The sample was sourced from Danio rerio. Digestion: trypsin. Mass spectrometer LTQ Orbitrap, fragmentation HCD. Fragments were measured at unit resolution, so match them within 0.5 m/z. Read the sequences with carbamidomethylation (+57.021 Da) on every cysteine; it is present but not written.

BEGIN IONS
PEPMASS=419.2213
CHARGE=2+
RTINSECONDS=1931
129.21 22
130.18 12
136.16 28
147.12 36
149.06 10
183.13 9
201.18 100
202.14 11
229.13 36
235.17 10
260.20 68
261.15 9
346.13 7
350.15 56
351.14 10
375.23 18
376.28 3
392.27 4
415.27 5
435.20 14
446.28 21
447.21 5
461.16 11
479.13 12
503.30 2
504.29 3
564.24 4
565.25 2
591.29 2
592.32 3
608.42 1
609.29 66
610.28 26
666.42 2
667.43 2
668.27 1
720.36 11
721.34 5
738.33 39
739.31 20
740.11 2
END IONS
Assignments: y1 at 147.12, y2 at 260.20, y3 at 375.23, y4 at 446.28, y5 at 609.29, y6 at 738.33, b2 at 229.13, b3 at 392.27, y5-H2O at 591.29, y5-NH3 at 592.32, y6-H2O at 720.36, a2 at 201.18, a4 at 435.20, imm Y at 136.16, y3 isotope at 376.28, y4 isotope at 447.21, y5 isotope at 610.28, y6 isotope at 739.31
Likeliest peptide: VEYADIK, 99%
Modified residues: none | Chemical formula: C38H60N8O13 | Precursor mass error: +0.1 ppm | Explained intensity: 71% | Bond coverage: 6 of 6 | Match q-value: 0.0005 | Protein: Apolipoprotein Bb, tandem duplicate 1 isoform X1 (apobb.1, A0A8M2B7H0) | Residues: 2479-2485 | Species: Danio rerio | Observed mass: 836.428 Da | Residues whose order the peaks leave open: none